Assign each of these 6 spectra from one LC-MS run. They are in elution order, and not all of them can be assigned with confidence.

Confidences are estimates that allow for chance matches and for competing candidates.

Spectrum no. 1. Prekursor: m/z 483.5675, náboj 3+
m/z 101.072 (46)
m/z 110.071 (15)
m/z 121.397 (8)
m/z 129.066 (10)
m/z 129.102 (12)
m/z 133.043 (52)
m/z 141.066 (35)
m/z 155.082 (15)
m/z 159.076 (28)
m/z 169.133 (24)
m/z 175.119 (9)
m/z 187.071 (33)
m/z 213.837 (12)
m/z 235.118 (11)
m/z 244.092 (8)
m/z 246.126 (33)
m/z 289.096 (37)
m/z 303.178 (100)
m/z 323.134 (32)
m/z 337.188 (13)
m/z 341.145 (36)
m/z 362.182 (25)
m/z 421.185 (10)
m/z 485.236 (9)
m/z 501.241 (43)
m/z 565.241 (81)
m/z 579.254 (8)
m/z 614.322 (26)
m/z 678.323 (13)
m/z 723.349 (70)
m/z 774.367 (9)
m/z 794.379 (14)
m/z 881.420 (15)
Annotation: [(101.072, "immonium Q"), (110.071, "immonium H"), (155.082, "int. GP"), (159.076, "a2"), (175.119, "y1"), (187.071, "b2"), (235.118, "int. PH"), (244.092, "int. DQ"), (303.178, "y2"), (362.182, "y6++"), (421.185, "int. PHAD"), (565.241, "b12-NH3++"), (723.349, "y6"), (794.379, "y7"), (881.420, "y8")]
Rank 1: ADQGPVSAPHADQR
Match probability: 90%
Other possibilities: none close
Cleavages seen: 6 of 13
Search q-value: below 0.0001

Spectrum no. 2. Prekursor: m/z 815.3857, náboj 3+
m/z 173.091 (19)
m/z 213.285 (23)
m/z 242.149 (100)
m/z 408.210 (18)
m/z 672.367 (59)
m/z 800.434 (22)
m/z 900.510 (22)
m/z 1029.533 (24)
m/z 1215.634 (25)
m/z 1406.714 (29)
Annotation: [(173.091, "int. TA"), (242.149, "b2"), (408.210, "y4"), (1406.714, "y14")]
Rank 1: LQMDSTAQYGYGSLHEGVVSSSK
Match probability: 60%
Other possibilities: something else (prob. 40%)

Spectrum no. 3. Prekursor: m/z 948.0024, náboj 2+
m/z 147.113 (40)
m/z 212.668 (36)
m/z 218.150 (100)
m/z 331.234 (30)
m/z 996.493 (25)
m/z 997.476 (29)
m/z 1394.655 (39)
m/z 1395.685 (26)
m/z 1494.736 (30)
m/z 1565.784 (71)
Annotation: [(147.113, "y1"), (218.150, "y2"), (331.234, "y3"), (996.493, "b8"), (1394.655, "b12")]
Rank 1: IEADRFYTPTEAVALAK
Match probability: 90%
Other possibilities: none close
Cleavages seen: 5 of 16
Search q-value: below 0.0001

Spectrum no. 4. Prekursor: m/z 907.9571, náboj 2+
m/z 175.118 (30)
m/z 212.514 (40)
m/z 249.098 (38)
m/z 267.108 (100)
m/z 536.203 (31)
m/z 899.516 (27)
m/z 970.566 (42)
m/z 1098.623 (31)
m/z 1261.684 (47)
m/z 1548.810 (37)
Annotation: [(175.118, "y1"), (249.098, "b2-H2O"), (267.108, "b2"), (536.203, "b5-H2O"), (970.566, "y9"), (1098.623, "y10"), (1261.684, "y11"), (1548.810, "y14")]
Rank 1: EHSAEYQAQALIDLAR
Match probability: 90%
Other possibilities: none close
Cleavages seen: 5 of 15
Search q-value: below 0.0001

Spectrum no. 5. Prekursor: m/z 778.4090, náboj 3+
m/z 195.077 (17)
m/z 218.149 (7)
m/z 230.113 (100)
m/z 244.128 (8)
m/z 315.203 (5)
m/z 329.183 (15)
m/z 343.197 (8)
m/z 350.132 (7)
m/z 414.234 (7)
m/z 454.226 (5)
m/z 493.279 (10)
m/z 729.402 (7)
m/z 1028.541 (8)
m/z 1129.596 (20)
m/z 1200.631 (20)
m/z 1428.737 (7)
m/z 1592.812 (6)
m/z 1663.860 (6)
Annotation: [(218.149, "y2"), (230.113, "b2"), (244.128, "int. VSG"), (329.183, "b3"), (343.197, "int. VSGV"), (350.132, "int. AYD"), (493.279, "y4"), (729.402, "y6"), (1028.541, "y9"), (1129.596, "y10"), (1200.631, "y11"), (1428.737, "y13")]
Rank 1: TQVSGVVAYDLATGELHVFQAK
Match probability: 90%
Other possibilities: none close
Cleavages seen: 9 of 21
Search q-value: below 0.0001

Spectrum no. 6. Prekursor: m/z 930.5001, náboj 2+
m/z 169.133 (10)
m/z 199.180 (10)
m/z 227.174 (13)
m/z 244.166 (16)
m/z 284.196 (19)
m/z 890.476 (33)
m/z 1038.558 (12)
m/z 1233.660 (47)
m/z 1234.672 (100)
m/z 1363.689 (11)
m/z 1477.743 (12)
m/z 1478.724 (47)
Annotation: [(199.180, "a2"), (227.174, "b2"), (284.196, "b3"), (890.476, "y8"), (1233.660, "y11"), (1477.743, "y13")]
Rank 1: LLGVDEPVFPELFAASR
Match probability: 90%
Other possibilities: none close
Cleavages seen: 5 of 16
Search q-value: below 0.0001

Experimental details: Sample source (organism): Microbacterium sp. Conditions of this sample: strain: Viu2A. Proteins were subjected to digestion with trypsin. Instrument of acquisition: Q Exactive HF.